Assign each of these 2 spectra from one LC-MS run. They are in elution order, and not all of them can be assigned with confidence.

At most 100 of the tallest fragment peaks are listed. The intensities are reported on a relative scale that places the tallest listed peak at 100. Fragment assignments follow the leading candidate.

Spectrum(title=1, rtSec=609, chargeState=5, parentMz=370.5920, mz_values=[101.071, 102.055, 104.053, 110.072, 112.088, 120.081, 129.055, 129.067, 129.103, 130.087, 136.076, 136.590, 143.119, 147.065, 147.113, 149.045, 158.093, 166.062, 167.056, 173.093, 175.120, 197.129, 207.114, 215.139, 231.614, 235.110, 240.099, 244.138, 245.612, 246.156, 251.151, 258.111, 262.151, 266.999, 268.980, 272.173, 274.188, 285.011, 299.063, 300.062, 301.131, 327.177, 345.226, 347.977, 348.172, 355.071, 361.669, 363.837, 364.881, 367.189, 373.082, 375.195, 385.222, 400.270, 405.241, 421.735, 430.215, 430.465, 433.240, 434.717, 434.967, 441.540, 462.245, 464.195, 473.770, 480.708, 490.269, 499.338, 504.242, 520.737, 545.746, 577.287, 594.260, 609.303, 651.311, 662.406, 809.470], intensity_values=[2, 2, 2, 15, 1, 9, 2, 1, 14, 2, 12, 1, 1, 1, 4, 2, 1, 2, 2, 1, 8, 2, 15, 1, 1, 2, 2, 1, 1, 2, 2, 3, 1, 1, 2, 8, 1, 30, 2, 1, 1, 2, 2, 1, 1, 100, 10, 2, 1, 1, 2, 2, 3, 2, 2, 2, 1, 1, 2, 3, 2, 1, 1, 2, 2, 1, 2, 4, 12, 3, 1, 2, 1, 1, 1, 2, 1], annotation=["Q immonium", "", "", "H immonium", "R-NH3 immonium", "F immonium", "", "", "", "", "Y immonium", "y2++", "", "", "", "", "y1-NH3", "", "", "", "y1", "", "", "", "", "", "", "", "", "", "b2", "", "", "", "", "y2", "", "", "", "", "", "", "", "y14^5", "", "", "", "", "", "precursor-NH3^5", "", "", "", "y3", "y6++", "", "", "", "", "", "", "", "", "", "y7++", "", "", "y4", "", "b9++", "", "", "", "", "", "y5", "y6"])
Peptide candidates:
1. LHSQHAN(deam)NHFYVKPR	speculative, 35%
2. LHSQHANN(deam)HFYVKPR	speculative, 35%
3. LHSQ(deam)HANNHFYVKPR	speculative, 20%
These differ only in where the modification sits.

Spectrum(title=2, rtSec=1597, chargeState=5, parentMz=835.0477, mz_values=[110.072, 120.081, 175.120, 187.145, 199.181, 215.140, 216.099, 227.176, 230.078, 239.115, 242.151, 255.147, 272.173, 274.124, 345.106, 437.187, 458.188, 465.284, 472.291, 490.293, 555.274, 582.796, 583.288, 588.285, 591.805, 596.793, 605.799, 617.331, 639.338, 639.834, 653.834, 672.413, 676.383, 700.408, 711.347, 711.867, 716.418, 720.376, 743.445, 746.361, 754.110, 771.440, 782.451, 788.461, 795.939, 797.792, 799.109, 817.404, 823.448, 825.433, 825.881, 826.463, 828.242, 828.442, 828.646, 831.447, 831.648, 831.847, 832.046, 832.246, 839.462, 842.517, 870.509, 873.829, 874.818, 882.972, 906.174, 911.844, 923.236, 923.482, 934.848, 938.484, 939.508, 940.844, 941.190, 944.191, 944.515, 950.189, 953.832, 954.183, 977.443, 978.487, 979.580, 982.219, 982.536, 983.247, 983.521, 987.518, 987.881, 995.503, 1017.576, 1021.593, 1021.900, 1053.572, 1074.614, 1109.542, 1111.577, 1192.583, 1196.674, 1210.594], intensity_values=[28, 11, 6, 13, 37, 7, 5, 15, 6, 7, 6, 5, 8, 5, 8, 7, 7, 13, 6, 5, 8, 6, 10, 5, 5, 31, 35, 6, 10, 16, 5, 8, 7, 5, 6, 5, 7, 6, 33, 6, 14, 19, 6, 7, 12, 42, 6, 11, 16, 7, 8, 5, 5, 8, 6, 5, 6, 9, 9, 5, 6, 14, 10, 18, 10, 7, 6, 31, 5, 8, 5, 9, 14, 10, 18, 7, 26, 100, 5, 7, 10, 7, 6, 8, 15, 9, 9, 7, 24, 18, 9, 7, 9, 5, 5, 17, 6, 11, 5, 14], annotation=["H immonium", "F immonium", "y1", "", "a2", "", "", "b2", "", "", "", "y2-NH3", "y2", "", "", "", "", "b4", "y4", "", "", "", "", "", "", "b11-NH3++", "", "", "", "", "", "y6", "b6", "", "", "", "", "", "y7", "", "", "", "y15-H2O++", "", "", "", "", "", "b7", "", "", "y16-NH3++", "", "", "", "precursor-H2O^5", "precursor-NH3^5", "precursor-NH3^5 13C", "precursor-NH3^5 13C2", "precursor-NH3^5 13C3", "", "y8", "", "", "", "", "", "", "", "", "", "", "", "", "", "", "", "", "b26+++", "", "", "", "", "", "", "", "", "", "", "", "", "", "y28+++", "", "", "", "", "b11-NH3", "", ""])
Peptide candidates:
1. IITHPNFNGNTLDNDIM(ox)LIKLSSPATLNSRVATVSLPR and a sodium ion in place of a proton (+21.982 Da), position not fixed by the fragments	tentative, 40%

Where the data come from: The sample was obtained from Mus musculus. The digesting enzyme was trypsin. Recorded with HCD fragmentation (instrument: Orbitrap Exploris 480).